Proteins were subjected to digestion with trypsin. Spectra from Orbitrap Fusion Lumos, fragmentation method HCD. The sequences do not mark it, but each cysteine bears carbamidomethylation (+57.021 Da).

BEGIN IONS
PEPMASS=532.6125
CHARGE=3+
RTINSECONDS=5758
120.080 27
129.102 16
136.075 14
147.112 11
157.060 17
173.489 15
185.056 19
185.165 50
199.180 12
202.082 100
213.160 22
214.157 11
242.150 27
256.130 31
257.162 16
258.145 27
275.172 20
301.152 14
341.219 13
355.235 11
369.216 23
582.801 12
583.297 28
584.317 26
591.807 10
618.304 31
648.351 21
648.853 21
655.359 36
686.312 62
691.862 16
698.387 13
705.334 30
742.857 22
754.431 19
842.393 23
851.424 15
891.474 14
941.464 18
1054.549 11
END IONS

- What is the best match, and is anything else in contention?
  - SNVLQIVHSPMDQK, probability 0.99

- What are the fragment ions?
  y1 at 147.11; b2-NH3 at 185.06; b2 at 202.08; y2-H2O at 257.16; y2-NH3 at 258.15; y2 at 275.17; b3 at 301.15; internal LQI at 355.24; y10-H2O++ at 582.80; y10-NH3++ at 583.30; y10++ at 591.81; y5 at 618.30; y11++ at 648.35; y11++ iso1 at 648.85; y6 at 705.33; y7 at 842.39; y8 at 941.46; y9 at 1054.55

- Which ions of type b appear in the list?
  b2 and b3.

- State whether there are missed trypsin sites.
  None present.

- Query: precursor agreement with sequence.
  The theoretical m/z is 532.6119, which gives an error of +1.2 ppm.